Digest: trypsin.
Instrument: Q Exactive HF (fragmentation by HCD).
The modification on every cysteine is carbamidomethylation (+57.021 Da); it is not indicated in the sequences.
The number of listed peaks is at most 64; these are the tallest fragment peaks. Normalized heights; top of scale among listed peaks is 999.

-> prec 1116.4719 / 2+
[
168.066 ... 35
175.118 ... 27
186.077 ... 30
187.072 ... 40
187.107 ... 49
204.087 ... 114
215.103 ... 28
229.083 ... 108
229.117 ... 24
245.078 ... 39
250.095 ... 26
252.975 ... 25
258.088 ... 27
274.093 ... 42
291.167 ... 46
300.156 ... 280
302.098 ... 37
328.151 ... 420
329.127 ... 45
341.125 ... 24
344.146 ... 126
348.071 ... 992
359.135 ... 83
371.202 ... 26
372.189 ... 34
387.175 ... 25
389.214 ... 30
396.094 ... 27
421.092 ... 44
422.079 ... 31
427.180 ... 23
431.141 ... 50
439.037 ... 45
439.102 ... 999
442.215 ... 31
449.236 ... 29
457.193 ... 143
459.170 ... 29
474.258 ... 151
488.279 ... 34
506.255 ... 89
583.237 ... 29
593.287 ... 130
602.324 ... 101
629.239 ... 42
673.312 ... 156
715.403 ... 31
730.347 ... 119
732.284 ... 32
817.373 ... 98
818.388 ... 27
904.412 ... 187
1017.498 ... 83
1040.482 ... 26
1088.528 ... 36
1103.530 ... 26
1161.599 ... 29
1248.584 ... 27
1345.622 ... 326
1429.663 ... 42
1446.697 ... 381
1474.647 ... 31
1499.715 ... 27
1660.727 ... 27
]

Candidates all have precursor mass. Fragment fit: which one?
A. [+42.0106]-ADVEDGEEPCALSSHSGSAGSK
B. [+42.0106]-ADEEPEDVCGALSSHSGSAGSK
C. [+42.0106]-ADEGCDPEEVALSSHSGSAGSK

Best fit: A

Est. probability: 0.99
Ion assignments: 229.083 -> b2; 291.167 -> y3; 300.156 -> a3; 302.098 -> int(EDG); 328.151 -> b3; 329.127 -> int(PCA); 344.146 -> int(DVE); 431.141 -> int(EDGE); 442.215 -> int(PCAL); 449.236 -> y5; 457.193 -> b4; 459.170 -> int(DVED); 506.255 -> y6; 593.287 -> y7; 629.239 -> b6; 673.312 -> y14++; 730.347 -> y8; 817.373 -> y9; 904.412 -> y10; 1017.498 -> y11; 1088.528 -> y12; 1248.584 -> y13; 1345.622 -> y14; 1474.647 -> y15; 1660.727 -> y17